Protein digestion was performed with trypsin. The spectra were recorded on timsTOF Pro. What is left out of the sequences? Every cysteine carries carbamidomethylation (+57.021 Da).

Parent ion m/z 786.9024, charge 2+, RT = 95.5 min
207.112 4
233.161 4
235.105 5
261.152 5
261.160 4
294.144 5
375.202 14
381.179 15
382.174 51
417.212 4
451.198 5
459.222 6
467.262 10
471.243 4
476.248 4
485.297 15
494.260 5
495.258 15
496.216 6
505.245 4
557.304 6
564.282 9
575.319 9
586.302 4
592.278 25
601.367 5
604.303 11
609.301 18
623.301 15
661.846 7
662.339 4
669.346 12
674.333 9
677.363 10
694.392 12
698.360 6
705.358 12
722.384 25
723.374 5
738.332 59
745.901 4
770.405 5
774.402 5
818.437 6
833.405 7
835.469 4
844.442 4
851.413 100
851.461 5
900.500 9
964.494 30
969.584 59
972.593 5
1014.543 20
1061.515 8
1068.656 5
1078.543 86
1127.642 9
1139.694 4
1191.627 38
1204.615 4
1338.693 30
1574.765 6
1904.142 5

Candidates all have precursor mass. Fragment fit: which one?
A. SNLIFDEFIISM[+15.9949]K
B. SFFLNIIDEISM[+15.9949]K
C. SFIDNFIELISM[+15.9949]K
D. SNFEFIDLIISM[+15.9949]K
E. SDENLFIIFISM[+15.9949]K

B.

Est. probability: 0.99
Ions assigned:
- y2, 294.14
- y3, 381.18
- y4, 494.26
- y5, 623.30
- y6, 738.33
- y7, 851.41
- y8, 964.49
- y9, 1078.54
- y10, 1191.63
- y11, 1338.69
- b2, 235.11
- b3, 382.17
- b4, 495.26
- b5, 609.30
- b6, 722.38
- b7, 835.47
- y4-H2O, 476.25
- y6-CH4SO, 674.33
- y7-H2O, 833.41
- y8-CH4SO, 900.50
- y9-CH4SO, 1014.54
- b5-NH3, 592.28
- b6-NH3, 705.36
- b7-NH3, 818.44
- b9-H2O, 1061.52
- a2, 207.11
- a4, 467.26
- a6, 694.39
- int. FL-CO, 233.16
- int. FL, 261.16
- int. FLN, 375.20
- int. IIDE, 471.24